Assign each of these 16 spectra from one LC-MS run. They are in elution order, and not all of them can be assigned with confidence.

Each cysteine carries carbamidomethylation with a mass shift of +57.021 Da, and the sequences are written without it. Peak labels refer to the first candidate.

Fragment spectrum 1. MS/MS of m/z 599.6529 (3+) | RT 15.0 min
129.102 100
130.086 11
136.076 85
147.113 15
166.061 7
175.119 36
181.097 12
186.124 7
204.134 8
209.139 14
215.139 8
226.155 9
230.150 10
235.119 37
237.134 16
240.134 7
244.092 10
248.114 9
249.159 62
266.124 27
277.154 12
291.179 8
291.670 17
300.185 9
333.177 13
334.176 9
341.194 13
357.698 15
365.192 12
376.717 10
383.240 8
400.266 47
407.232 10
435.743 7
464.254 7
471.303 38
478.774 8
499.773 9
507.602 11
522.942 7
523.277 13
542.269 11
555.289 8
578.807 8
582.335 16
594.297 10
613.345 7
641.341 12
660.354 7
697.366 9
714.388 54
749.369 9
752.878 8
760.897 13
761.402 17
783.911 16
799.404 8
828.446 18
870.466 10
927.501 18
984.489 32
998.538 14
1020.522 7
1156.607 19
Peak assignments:
y1 175.119
y3 400.266
y4 471.303
y5²⁺ 300.185
y6 714.388
y6²⁺ 357.698
y7²⁺ 407.232
y8²⁺ 435.743
y9 927.501
y9²⁺ 464.254
y10 998.538
y10²⁺ 499.773
y12 1156.607
y12²⁺ 578.807
y16²⁺ 760.897
y16³⁺ 507.602
b2 277.154
b3 334.176
b5 542.269
b6 641.341
b8 799.404
b11 984.489
y3-NH3 383.240
y5-NH3 582.335
y5-NH3²⁺ 291.670
y6-NH3 697.366
a2 249.159
a6 613.345
internal HV-CO 209.139
internal PK 226.155
internal HV 237.134
internal DQ 244.092
internal GAH 266.124
internal GAHV 365.192
Y immonium 136.076
y16²⁺+i 761.402
Shortlist: {"YIGAHVSAAGGVDQAPKR": "very high, 99%"}
Formula: C78H125N25O24
Bond coverage: 13 of 17
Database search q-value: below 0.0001
Neutral mass: 1795.937 Da

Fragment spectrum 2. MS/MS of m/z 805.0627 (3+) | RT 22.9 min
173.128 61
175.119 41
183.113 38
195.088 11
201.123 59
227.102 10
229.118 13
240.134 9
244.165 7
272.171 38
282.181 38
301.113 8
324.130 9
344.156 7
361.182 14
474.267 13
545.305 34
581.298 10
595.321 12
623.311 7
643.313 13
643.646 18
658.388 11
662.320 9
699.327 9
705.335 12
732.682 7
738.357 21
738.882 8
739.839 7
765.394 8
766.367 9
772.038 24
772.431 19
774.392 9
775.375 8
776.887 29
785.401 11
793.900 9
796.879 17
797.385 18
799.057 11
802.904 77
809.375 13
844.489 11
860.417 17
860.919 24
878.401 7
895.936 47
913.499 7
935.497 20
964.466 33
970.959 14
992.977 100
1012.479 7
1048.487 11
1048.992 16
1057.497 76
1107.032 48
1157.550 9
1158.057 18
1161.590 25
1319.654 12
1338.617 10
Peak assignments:
y1 175.119
y3 361.182
y4 474.267
y5 545.305
y6 658.388
y7 772.431
y8 935.497
y10 1161.590
y10²⁺ 581.298
y12 1319.654
y14²⁺ 802.904
y15²⁺ 860.417
y16²⁺ 895.936
y17²⁺ 964.466
y18²⁺ 992.977
y19²⁺ 1057.497
y19³⁺ 705.335
y20²⁺ 1107.032
y20³⁺ 738.357
y21²⁺ 1157.550
y21³⁺ 772.038
b2 201.123
b6 623.311
b8 809.375
b14²⁺ 739.839
b16²⁺ 878.401
y3-NH3 344.156
y14-H2O²⁺ 793.900
y19-H2O²⁺ 1048.487
y19-NH3²⁺ 1048.992
b2-H2O 183.113
b3-H2O 282.181
a2 173.128
a6 595.321
parent-H2O³⁺ 799.057
internal GH 195.088
internal PE 227.102
internal VE 229.118
internal EGH 324.130
y15²⁺+i 860.919
y21²⁺+i 1158.057
Shortlist: {"VTVEGHADERGTPEYNIALGER": "very high, 99%"}
Formula: C102H161N31O37
Bond coverage: 17 of 21
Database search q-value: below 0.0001
Neutral mass: 2412.166 Da

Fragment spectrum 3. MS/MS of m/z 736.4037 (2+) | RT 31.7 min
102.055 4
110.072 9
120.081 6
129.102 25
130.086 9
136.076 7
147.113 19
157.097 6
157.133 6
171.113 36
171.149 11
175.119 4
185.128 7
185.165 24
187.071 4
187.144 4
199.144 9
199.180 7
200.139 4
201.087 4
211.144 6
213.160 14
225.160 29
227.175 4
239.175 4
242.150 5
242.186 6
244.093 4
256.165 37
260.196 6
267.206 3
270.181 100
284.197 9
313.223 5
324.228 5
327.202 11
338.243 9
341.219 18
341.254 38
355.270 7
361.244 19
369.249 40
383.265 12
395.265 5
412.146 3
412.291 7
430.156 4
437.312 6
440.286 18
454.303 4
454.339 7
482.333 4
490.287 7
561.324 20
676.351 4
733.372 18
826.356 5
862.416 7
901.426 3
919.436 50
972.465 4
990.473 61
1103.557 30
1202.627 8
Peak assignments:
y1 147.113
y2 260.196
y3 361.244
y4 490.287
y5 561.324
y6 676.351
y7 733.372
y8 862.416
y9 919.436
y10 990.473
y11 1103.557
y12 1202.627
b2 171.113
b3 270.181
b4 369.249
b5 482.333
y1-H2O 129.102
y1-NH3 130.086
y9-H2O 901.426
y10-H2O 972.465
a3 242.186
a4 341.254
a5 454.339
internal GV 157.097
internal IA-CO 157.133
internal VV-CO 171.149
internal IA 185.128
internal VI-CO 185.165
internal GE 187.071
internal VV 199.144
internal AE 201.087
internal VI 213.160
internal IAG 242.150
internal GEG 244.093
internal GVV 256.165
internal VIA 284.197
internal VIAG 341.219
internal VVIA 383.265
E immonium 102.055
Shortlist: {"IGVVIAGEGDAETLK": "very high, 99%"}
Formula: C64H110N16O23
Bond coverage: 13 of 14
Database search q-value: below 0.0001
Neutral mass: 1470.793 Da

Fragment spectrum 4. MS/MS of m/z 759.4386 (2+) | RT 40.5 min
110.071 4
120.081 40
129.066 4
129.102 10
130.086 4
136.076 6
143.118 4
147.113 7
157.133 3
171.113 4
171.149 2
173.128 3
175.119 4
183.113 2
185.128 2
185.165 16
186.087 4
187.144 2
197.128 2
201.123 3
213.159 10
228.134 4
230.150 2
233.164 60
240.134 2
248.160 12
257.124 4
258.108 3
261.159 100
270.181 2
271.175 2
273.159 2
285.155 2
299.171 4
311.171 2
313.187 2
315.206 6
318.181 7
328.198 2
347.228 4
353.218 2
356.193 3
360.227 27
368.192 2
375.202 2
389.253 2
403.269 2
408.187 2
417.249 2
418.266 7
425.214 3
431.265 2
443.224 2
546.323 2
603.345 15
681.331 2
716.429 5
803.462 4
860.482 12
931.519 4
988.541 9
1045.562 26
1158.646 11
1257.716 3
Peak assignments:
y1 147.113
y2 248.160
y3 347.228
y4 418.266
y5 546.323
y6 603.345
y7 716.429
y8 803.462
y9 860.482
y10 931.519
y11 988.541
y12 1045.562
y13 1158.646
y14 1257.716
b2 261.159
b3 360.227
y1-H2O 129.102
y1-NH3 130.086
y2-H2O 230.150
a2 233.164
internal GA 129.066
internal LG-CO 143.118
internal LG 171.113
internal SI-CO 173.128
internal SI-H2O 183.113
internal LV-CO 185.165
internal GQ 186.087
internal SI 201.123
internal LV 213.159
internal LGG 228.134
internal GQA 257.124
internal VLG 270.181
internal IGQ 299.171
internal GQAV 356.193
F immonium 120.081
Shortlist: {"FLVLGGAGSIGQAVTK": "very high, 99%"}
Formula: C69H116N18O20
Bond coverage: 14 of 15
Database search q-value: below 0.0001
Neutral mass: 1516.863 Da

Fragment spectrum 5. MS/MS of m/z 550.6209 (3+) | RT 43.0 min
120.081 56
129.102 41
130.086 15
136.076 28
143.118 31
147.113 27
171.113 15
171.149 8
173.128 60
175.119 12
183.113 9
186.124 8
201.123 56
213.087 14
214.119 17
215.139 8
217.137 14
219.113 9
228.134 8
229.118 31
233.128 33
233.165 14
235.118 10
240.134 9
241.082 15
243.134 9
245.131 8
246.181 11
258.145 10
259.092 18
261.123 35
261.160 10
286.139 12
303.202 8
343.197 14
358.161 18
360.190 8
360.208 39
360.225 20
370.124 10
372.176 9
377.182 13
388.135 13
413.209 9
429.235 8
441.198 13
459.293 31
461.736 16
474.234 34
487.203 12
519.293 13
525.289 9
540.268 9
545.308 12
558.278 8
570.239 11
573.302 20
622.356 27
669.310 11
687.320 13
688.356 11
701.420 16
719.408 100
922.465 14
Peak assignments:
y1 147.113
y2 246.181
y3 360.225
y4 459.293
y5 622.356
y6 719.408
y6²⁺ 360.208
b2 201.123
b4 429.235
b5 558.278
b6 687.320
y1-H2O 129.102
y1-NH3 130.086
y3-NH3 343.197
b2-H2O 183.113
b5-H2O 540.268
b6-H2O 669.310
a2 173.128
internal VN-CO 186.124
internal VN 214.119
internal EL-CO 215.139
internal LM-CO 217.137
internal VE 229.118
internal PY-CO 233.128
internal EE-H2O 241.082
internal EL 243.134
internal LM 245.131
internal EE 259.092
internal PY 261.123
internal VEE 358.161
internal PYV 360.190
internal EEE-H2O 370.124
internal EEL 372.176
internal YVN 377.182
internal EEE 388.135
internal PYVN 474.234
internal VEEE 487.203
internal PYVNV 573.302
Y immonium 136.076
Shortlist: {"TVVEEELMPYVNVK": "very high, 99%"}
Formula: C74H120N16O24S
Bond coverage: 10 of 13
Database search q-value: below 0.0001
Neutral mass: 1648.841 Da

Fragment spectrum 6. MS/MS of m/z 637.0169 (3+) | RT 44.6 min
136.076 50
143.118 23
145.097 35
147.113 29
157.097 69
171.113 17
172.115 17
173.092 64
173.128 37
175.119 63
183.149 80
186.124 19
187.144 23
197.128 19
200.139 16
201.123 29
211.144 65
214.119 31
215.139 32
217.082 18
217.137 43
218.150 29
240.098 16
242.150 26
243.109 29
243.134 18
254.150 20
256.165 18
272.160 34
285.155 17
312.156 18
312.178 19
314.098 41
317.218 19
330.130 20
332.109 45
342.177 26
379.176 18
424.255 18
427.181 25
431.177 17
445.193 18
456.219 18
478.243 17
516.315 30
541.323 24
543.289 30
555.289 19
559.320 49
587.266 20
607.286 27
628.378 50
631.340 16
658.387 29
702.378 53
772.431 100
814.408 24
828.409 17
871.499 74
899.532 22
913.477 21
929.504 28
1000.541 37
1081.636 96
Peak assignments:
y1 147.113
y2 218.150
y3 317.218
y5 559.320
y6 658.387
y7 772.431
y8 871.499
y10 1081.636
y10²⁺ 541.323
b2 157.097
b3 256.165
b6 587.266
b8 828.409
y2-H2O 200.139
y2-NH3 201.123
parent-NH3³⁺ 631.340
internal DDT-H2O 314.098
internal VDD 330.130
internal DDT 332.109
internal VNQ 342.177
internal PLVN 424.255
internal VDDT 431.177
internal DDTL 445.193
internal NVNQ 456.219
Shortlist: {"GVVDDTLQPLVNVNQVAK": "very high, 99%"}
Formula: C83H141N23O28
Bond coverage: 11 of 17
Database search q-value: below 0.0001
Neutral mass: 1908.029 Da

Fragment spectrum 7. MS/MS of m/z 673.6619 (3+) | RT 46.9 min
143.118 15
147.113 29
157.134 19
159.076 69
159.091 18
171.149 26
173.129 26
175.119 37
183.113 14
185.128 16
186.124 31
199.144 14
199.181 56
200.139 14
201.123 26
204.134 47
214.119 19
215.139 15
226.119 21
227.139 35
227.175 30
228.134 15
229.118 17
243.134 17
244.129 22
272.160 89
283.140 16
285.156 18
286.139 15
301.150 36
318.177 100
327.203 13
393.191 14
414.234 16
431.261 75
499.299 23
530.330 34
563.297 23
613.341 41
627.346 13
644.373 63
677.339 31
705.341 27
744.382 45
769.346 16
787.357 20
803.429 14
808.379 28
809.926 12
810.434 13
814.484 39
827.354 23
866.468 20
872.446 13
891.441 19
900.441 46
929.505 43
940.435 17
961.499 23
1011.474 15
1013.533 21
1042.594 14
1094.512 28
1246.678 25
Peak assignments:
y1 175.119
y3 393.191
y5 563.297
y6 677.339
y7 808.379
b2 199.144
b8 827.354
b9 940.435
b10 1011.474
y5-CH4SO 499.299
y6-CH4SO 613.341
y7-CH4SO 744.382
b11-H2O 1094.512
a2 171.149
Shortlist: {"VVGDHMGMLATVMNGLAM[Oxidation]R": "high, 90%"}
Formula: C83H143N25O25S4
Bond coverage: 9 of 18
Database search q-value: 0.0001
Neutral mass: 2017.964 Da

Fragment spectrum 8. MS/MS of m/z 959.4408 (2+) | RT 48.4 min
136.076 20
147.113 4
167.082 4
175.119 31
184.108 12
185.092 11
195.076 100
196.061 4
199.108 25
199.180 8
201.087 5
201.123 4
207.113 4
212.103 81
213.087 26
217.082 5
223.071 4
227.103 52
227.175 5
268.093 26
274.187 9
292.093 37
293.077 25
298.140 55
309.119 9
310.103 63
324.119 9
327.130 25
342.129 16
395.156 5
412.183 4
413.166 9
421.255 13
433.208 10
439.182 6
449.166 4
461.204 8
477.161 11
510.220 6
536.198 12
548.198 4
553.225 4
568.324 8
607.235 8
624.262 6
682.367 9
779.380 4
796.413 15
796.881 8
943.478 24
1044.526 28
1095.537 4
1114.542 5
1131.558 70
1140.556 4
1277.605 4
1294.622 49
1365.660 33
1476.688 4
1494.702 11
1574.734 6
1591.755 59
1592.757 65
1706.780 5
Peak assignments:
y1 175.119
y2 274.187
y3 421.255
y4 568.324
y5 682.367
y6 796.413
y7 943.478
y8 1044.526
y9 1131.558
y10 1294.622
y11 1365.660
y12 1494.702
y13 1591.755
y14 1706.780
b2 212.103
b3 327.130
b5 553.225
b6 624.262
y6-NH3 779.380
y9-NH3 1114.542
y10-NH3 1277.605
y12-H2O 1476.688
y13-NH3 1574.734
b2-NH3 195.076
b3-H2O 309.119
b3-NH3 310.103
b5-NH3 536.198
b6-NH3 607.235
a2 184.108
internal PD-CO 185.092
internal PE-CO 199.108
internal EA 201.087
internal PD 213.087
internal PE 227.103
internal PEA 298.140
internal DPE-H2O 324.119
internal DPE 342.129
internal DPEA 413.166
internal PDPE 439.182
internal PEAY 461.204
internal PDPEA 510.220
Y immonium 136.076
y13+i 1592.757
Shortlist: {"NPDPEAYSTFNNFFVR": "very high, 99%"}
Formula: C88H120N22O27
Bond coverage: 14 of 15
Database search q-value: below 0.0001
Neutral mass: 1916.867 Da

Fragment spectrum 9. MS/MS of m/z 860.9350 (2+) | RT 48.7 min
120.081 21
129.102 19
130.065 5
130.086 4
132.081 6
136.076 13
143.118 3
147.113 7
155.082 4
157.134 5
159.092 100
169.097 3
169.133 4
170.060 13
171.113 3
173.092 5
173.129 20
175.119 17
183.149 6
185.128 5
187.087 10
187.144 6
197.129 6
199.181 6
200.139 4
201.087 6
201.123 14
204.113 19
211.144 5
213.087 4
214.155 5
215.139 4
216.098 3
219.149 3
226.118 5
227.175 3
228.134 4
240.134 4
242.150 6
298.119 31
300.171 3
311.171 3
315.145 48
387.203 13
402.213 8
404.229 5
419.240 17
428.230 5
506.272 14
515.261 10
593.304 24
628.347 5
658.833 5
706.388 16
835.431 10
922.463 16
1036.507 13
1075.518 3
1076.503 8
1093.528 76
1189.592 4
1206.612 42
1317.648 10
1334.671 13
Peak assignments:
y1 175.119
y3 419.240
y4 506.272
y5 593.304
y6 706.388
y7 835.431
y8 922.463
y9 1036.507
y10 1093.528
y11 1206.612
y12 1334.671
b2 201.123
b3 387.203
b4 515.261
b5 628.347
y3-NH3 402.213
y10-H2O 1075.518
y10-NH3 1076.503
y11-NH3 1189.592
y12-NH3 1317.648
y12-H2O²⁺ 658.833
a2 173.129
internal LG-CO 143.118
internal LG 171.113
internal QL-CO 214.155
internal QL 242.150
internal LW 300.171
internal WQ 315.145
internal LWQ 428.230
F immonium 120.081
W immonium 159.092
Shortlist: {"SLWQLGNSEISSPFR": "very high, 99%"}
Formula: C77H117N21O24
Bond coverage: 12 of 14
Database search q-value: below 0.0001
Neutral mass: 1719.855 Da

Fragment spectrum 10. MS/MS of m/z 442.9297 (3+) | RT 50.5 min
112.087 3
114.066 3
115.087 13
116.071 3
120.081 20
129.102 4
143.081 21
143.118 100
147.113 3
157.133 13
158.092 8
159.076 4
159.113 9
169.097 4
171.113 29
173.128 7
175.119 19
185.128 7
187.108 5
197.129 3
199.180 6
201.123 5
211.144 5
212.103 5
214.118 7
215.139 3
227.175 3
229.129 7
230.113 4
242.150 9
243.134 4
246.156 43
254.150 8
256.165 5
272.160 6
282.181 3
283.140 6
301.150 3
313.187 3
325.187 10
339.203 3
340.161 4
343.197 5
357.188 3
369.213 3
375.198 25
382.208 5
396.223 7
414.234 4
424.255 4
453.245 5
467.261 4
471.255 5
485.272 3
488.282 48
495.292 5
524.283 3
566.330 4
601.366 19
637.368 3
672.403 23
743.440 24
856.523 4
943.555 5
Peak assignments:
y1 175.119
y2 246.156
y3 375.198
y4 488.282
y5 601.366
y6 672.403
y7 743.440
y8 856.523
y9 943.555
b2 171.113
b3 242.150
b4 313.187
b6 471.255
y1-NH3 158.092
y2-NH3 229.129
y3-H2O 357.188
b6-H2O 453.245
b7-H2O 566.330
b8-H2O 637.368
a2 143.118
internal AA-CO 115.087
internal AA 143.081
internal IA-CO 157.133
internal AS 159.076
internal SL-CO 173.128
internal IA 185.128
internal IL-CO 199.180
internal SL 201.123
internal AAS-H2O 212.103
internal AAA 214.118
internal LE-CO 215.139
internal IL 227.175
internal AAS 230.113
internal LE 243.134
internal ASL-H2O 254.150
internal IAA 256.165
internal ASL 272.160
internal AAAS 301.150
internal AASL 343.197
R-NH3 immonium 112.087
Shortlist: {"GIAAASLAAILEAR": "very high, 99%"}
Formula: C58H103N17O18
Bond coverage: 12 of 13
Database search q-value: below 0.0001
Neutral mass: 1325.767 Da

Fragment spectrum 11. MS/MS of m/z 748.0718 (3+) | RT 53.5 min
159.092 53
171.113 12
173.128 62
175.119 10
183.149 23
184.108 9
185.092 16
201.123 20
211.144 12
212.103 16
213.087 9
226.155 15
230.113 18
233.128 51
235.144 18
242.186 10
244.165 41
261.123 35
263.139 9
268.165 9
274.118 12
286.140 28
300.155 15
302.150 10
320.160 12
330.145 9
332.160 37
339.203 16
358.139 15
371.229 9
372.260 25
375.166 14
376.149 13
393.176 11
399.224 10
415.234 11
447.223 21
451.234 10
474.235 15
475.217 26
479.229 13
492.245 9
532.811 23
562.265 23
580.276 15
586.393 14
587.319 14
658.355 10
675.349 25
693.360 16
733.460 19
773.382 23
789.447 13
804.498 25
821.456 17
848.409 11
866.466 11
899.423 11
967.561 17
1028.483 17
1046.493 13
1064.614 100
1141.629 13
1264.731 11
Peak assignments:
y2 244.165
y3 372.260
y5 586.393
y6 733.460
y7 804.498
y8 967.561
y9 1064.614
y9²⁺ 532.811
y11 1264.731
b2 230.113
b3 393.176
b4 492.245
y2-H2O 226.155
b2-H2O 212.103
b2-NH3 213.087
b3-H2O 375.166
b3-NH3 376.149
b4-H2O 474.235
b4-NH3 475.217
b5-H2O 587.319
b6-H2O 658.355
b7-H2O 773.382
b9-H2O 1046.493
internal SL-CO 173.128
internal LP-CO 183.149
internal SL 201.123
internal LP 211.144
internal PY-CO 233.128
internal YV-CO 235.144
internal IK 242.186
internal PY 261.123
internal YV 263.139
internal WS 274.118
internal LAD 300.155
internal AFT-H2O 302.150
internal AFT 320.160
internal PYA 332.160
internal VLAD 399.224
internal PYAF 479.229
internal PYAFT 580.276
internal PYAFTI 693.360
W immonium 159.092
Shortlist: {"QTYVLADWSLPYAFTIKPK at M+1": "high, 90%"}
Formula: C109H161N23O28
Bond coverage: 11 of 18
Neutral mass: 2241.194 Da (M+1 peak)

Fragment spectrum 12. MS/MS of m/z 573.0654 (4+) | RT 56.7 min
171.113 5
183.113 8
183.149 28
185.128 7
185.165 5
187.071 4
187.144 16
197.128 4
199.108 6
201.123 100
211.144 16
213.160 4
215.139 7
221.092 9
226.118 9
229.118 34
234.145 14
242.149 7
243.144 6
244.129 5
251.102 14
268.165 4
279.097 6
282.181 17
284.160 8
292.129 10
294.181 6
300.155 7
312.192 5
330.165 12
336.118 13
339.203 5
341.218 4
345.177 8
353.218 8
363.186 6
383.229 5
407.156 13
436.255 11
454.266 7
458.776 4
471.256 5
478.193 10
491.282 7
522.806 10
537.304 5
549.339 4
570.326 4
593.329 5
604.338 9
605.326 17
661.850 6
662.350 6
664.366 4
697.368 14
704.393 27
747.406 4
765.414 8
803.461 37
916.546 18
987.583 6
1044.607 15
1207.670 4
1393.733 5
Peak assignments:
y2 234.145
y3 363.186
y4 491.282
y5 605.326
y6 704.393
y7 803.461
y8 916.546
y8²⁺ 458.776
y9 987.583
y10 1044.607
y10²⁺ 522.806
y11 1207.670
y11²⁺ 604.338
y12²⁺ 661.850
y13 1393.733
y13²⁺ 697.368
b2 229.118
b3 330.165
y3-H2O 345.177
b6-H2O 593.329
b7-H2O 664.366
b8-H2O 765.414
a2 201.123
internal TP-CO 171.113
internal PI-CO 183.149
internal IA 185.128
internal IV-CO 185.165
internal AD 187.071
internal LT-CO 187.144
internal LT-H2O 197.128
internal TP 199.108
internal PI 211.144
internal IV 213.160
internal LT 215.139
internal YG 221.092
internal AAT-H2O 226.118
internal GAI 242.149
internal NK 243.144
internal AAT 244.129
internal DY-CO 251.102
internal DY 279.097
internal PIA 282.181
internal YGA 292.129
internal LTP-H2O 294.181
internal IAD 300.155
internal LTP 312.192
internal DYG 336.118
internal GAIV 341.218
internal PIAA 353.218
internal TPIA 383.229
internal ADYG 407.156
internal PIAAT 454.266
internal VNKE 471.256
y12²⁺+i 662.350
Shortlist: {"DLTPIAATIADYGAIVVNKESK": "very high, 99%"}
Formula: C102H169N25O34
Bond coverage: 14 of 21
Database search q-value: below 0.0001
Neutral mass: 2288.232 Da

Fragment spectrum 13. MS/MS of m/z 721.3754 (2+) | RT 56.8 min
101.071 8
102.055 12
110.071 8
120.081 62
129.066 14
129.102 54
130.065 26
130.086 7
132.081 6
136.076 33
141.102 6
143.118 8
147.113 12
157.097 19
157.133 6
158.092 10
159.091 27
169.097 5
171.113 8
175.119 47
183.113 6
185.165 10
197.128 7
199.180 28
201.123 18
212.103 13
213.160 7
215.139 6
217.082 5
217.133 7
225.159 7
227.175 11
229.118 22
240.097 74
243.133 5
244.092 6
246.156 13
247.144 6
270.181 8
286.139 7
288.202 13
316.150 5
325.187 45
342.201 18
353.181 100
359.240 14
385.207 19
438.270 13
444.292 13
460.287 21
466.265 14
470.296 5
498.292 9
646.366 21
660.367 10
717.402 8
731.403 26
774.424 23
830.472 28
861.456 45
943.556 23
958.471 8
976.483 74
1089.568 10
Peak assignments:
y1 175.119
y2 288.202
y3 359.240
y4 460.287
y5 646.366
y6 717.402
y7 774.424
y8 861.456
y9 976.483
y10 1089.568
b2 240.097
b3 353.181
b4 466.265
y1-NH3 158.092
y9-H2O 958.471
a2 212.103
a3 325.187
a4 438.270
internal GA 129.066
internal LI-CO 199.180
internal ID-CO 201.123
internal LI 227.175
internal ID 229.118
internal IDS 316.150
internal LID 342.201
Q immonium 101.071
W immonium 159.091
Shortlist: {"[Gln->pyro-Glu]-QQLIDSGAWTALR": "very high, 99%"}
Formula: C64H100N18O20
Bond coverage: 11 of 12
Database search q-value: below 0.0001
Neutral mass: 1440.736 Da

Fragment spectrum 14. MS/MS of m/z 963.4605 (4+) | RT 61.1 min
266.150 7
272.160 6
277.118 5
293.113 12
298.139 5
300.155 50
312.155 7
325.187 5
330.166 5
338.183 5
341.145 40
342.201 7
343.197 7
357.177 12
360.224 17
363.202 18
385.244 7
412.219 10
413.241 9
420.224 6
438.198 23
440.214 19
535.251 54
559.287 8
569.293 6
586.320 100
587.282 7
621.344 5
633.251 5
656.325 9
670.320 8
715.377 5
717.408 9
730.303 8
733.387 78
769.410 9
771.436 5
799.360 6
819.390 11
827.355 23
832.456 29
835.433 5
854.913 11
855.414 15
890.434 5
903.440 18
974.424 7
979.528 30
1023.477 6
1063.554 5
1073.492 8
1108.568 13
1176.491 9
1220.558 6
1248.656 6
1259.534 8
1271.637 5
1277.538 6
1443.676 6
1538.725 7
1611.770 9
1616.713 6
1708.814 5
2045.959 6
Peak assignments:
y3 360.224
y5 586.320
y6 733.387
y7 832.456
y8 979.528
y9 1108.568
y10 1271.637
y12 1443.676
y14 1611.770
y15 1708.814
y15²⁺ 854.913
y16²⁺ 903.440
b3 300.155
b4 413.241
b6 656.325
b7 769.410
b18 2045.959
b18²⁺ 1023.477
y3-NH3 343.197
y5-NH3 569.293
y6-H2O 715.377
a3 272.160
a4 385.244
internal PPA 266.150
internal EF 277.118
internal YE 293.113
internal PEN 341.145
internal LID 342.201
internal IDQ 357.177
internal PPPA 363.202
internal PPPAG 420.224
internal PPAGD 438.198
internal PENV 440.214
internal PPPAGD 535.251
internal PAGDYE 633.251
y15²⁺+i 855.414
Shortlist: {"GELIDQITSDFHLM[Oxidation]EAQTPPPAGDYEFVFPENVK": "high, 90%"}
Formula: C174H256N40O57S
Bond coverage: 15 of 33
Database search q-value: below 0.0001
Neutral mass: 3849.813 Da

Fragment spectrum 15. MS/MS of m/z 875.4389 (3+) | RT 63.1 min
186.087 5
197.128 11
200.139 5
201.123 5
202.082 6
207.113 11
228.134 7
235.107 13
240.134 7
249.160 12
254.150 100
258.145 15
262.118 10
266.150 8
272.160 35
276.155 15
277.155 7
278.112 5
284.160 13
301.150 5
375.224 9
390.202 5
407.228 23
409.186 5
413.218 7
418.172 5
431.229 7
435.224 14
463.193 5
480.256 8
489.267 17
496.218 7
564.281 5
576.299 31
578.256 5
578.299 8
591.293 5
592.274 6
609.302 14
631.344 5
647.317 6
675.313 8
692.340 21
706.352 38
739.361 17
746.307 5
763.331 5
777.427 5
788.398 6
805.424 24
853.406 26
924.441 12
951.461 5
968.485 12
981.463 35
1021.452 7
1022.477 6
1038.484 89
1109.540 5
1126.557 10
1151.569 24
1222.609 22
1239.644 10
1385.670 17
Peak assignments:
y2 276.155
y3 375.224
y4 489.267
y5 576.299
y6 739.361
y7 853.406
y8 924.441
y9 981.463
y10 1038.484
y11 1151.569
y12 1222.609
y13 1385.670
b3 272.160
b4 435.224
b6 631.344
b10 1126.557
b11 1239.644
y2-H2O 258.145
y10-NH3 1021.452
b3-H2O 254.150
a4 407.228
internal AN 186.087
internal PV 197.128
internal NI-CO 200.139
internal SL 201.123
internal SN 202.082
internal SF-CO 207.113
internal NI 228.134
internal SF 235.107
internal LY-CO 249.160
internal FN 262.118
internal PVS-H2O 266.150
internal LY 277.155
internal NY 278.112
internal PVS 284.160
internal SNV 301.150
internal FFN 409.186
internal PVSF 431.229
internal SFFN 496.218
internal PVSFF 578.299
internal PVSFFN 692.340
Shortlist: {"ASLYPVSFFNIYALGGANYSNVEK": "very high, 99%"}
Formula: C123H178N28O36
Bond coverage: 16 of 23
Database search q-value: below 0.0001
Neutral mass: 2623.295 Da

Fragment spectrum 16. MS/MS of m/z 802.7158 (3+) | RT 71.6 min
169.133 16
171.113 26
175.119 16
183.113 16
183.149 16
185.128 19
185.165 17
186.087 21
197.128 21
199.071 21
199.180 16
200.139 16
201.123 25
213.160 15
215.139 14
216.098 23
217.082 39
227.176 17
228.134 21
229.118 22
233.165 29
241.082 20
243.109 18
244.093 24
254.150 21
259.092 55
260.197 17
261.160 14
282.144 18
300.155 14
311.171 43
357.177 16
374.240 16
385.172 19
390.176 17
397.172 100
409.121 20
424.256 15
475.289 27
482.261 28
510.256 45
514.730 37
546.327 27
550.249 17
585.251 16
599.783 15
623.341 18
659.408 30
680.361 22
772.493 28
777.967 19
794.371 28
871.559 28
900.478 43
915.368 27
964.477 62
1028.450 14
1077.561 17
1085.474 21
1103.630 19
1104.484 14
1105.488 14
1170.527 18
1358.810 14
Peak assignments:
b2 171.113
b11 1085.474
y2-H2O 259.092
Shortlist: {"VAPSAEEATDNLAALLNAGFSSEE": "low, 60%"}
Neutral mass: 2405.126 Da

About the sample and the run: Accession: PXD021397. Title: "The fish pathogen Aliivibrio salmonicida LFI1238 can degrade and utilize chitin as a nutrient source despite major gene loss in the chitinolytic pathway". In terms of species, the sample is from Aliivibrio salmonicida LFI1238. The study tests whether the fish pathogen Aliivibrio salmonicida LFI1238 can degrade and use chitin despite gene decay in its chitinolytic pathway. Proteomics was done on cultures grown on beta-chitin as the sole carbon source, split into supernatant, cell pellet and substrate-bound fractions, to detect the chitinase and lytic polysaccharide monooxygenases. Digestion was done with trypsin. Spectra from Q Exactive, fragmentation method HCD.